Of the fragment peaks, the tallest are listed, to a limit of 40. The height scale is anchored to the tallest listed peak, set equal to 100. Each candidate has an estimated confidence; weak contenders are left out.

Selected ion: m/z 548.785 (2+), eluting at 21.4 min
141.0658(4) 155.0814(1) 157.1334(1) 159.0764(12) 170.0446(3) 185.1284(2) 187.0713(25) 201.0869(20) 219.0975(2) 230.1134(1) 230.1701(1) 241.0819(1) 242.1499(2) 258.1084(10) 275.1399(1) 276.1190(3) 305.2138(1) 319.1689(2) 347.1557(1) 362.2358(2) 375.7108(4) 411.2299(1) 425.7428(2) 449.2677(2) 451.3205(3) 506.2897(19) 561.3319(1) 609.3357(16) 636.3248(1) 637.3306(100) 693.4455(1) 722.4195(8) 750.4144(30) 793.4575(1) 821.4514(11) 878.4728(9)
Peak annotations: y2 = 219.0975, y3 = 276.1190, y4 = 347.1557, b1 = 362.2358, b2 = 449.2677, b3 = 506.2897, b4 = 637.3306, b5 = 750.4144, b6 = 821.4514, b7 = 878.4728, y2-H2O = 201.0869, y3-H2O = 258.1084, a4 = 609.3357, a5 = 722.4195, a6 = 793.4575, internal-IA-CO = 157.1334, internal-GE-CO = 159.0764, internal-IA = 185.1284, internal-GE = 187.0713, internal-IAG = 242.1499, intact tag = 305.2138
Assignment: (+304.21)-GSGMIAGEA
P(correct): 99%
Formula: C39[13C]7H78N10[15N]2O16S; Calculated monoisotopic mass: 1095.5555 Da; Matched intensity: 90%; Backbone bonds with an ion: 7 of 8; Protein match: Acetyl-CoA carboxylase 2 (Acacb, E9Q4Z2); Location: 1900-1908; Species: Mus musculus; Measured neutral mass: 1095.555 Da; Order taken from the database: E8-A9

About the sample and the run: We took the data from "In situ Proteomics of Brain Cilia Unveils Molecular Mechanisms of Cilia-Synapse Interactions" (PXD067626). Sample origin: Mus musculus. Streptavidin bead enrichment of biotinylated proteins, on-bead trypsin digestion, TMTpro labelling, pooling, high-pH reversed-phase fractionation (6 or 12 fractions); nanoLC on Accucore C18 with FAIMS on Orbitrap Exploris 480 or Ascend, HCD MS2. Digested with trypsin. How were the ions fragmented? By HCD.